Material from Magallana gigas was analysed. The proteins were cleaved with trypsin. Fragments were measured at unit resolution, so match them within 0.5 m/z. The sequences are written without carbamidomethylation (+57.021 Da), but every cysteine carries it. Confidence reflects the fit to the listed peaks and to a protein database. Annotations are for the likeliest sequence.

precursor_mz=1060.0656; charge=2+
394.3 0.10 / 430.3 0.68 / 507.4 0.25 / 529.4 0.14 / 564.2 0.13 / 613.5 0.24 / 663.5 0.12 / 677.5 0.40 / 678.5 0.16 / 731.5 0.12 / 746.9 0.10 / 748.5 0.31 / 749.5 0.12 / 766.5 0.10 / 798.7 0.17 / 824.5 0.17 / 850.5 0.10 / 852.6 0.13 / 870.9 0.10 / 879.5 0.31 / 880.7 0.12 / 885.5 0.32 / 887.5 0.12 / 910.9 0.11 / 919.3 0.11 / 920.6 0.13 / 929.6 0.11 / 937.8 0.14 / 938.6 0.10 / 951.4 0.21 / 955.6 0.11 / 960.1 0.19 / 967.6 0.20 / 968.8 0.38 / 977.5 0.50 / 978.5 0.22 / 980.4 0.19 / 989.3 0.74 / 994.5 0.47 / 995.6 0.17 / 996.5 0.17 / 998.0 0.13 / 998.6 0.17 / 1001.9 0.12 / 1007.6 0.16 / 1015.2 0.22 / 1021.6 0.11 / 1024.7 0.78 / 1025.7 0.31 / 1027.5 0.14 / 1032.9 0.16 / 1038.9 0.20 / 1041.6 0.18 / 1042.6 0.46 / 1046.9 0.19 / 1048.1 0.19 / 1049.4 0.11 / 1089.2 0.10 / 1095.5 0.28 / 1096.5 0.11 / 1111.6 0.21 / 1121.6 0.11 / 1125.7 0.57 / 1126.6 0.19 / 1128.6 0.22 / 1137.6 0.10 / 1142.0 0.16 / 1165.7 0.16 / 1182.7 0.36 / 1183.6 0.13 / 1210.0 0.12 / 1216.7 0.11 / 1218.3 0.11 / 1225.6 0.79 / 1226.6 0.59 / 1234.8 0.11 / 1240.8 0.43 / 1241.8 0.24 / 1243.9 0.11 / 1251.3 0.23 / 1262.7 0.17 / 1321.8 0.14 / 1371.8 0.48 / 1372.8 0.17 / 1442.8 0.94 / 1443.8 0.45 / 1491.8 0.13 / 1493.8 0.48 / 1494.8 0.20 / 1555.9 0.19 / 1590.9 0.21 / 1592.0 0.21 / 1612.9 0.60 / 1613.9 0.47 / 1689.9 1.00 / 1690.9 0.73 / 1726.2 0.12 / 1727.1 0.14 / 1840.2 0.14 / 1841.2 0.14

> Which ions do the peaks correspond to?
394.3 (b4) | 430.3 (y4) | 507.4 (b5) | 529.4 (y5) | 564.2 (b6) | 677.5 (b7) | 678.5 (b7+i) | 731.5 (b8-NH3) | 748.5 (b8) | 749.5 (b8+i) | 798.7 (y8) | 879.5 (b9) | 880.7 (b9+i) | 920.6 (y18^2) | 977.5 (b10-NH3) | 978.5 (b10-NH3+i) | 989.3 (y19^2) | 994.5 (b10) | 995.6 (b10+i) | 1024.7 (y10) | 1025.7 (y10+i) | 1095.5 (b11) | 1096.5 (b11+i) | 1125.7 (y11) | 1126.6 (y11+i) | 1240.8 (y12) | 1241.8 (y12+i) | 1321.8 (b13) | 1371.8 (y13) | 1372.8 (y13+i) | 1442.8 (y14) | 1443.8 (y14+i) | 1491.8 (b15) | 1555.9 (y15) | 1590.9 (b16) | 1592.0 (b16+i) | 1612.9 (y16) | 1613.9 (y16+i) | 1689.9 (b17) | 1690.9 (b17+i)

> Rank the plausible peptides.
AAHNIGIAMDTPEGLVVPSVK (prob. 0.99)

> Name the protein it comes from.
Dihydrolipoamide acetyltransferase component of pyruvate dehydrogenase complex (A0A8W8IKB9), residues 347 to 367; the same sequence is also encoded elsewhere (other genes: 4).

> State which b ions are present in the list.
b4, b5, b6, b7, b8, b9, b10, b11, b13, b15, b16 and b17.

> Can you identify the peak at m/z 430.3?
The signal at m/z 430.3 is annotated y4: the last 4 residues (PSVK), charge 1+.

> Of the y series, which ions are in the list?
y4, y5, y8, y10, y11, y12, y13, y14, y15, y16, y18 and y19.